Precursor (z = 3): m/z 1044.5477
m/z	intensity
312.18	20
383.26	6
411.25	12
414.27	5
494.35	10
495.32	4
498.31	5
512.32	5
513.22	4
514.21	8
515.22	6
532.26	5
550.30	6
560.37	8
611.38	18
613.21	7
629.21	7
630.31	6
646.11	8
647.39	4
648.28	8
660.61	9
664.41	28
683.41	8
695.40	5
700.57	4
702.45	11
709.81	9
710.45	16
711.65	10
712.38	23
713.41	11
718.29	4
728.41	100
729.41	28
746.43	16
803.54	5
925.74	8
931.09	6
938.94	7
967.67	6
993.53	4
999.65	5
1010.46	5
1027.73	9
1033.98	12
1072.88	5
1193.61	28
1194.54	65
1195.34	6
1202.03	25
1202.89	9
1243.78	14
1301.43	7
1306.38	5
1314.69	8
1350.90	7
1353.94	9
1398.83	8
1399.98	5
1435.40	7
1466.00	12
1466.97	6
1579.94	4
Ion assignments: 660.61: y5, 1033.98: y8, 1466.00: y12, 1398.83: y26²⁺, 532.26: b5, 647.39: b6, 746.43: b7, 728.41: b7-H2O, 729.41: b7-H2O+i, 1466.97: y12+i
Match: SM(+15.99)TPVDVPVTSPAAAILPVHVYPLPQ(+0.98)QMR, very weak; or SM(+15.99)TPVDVPVTSPAAAILPVHVYPLPQQ(+0.98)MR, very weak
Same sequence; the site is what is uncertain.

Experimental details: The sample was prepared from Rattus norvegicus. Conditions of this sample: strain: CHO; material: cells; genotype: stable expression of RNG140-GFP; treatment: anti-GFP immunoprecipitation; extract: immunoprecipitate, in-gel trypsin digest. Digestion was done with trypsin. Run on LTQ Orbitrap Elite. Fragment m/z values are accurate only to about 0.5.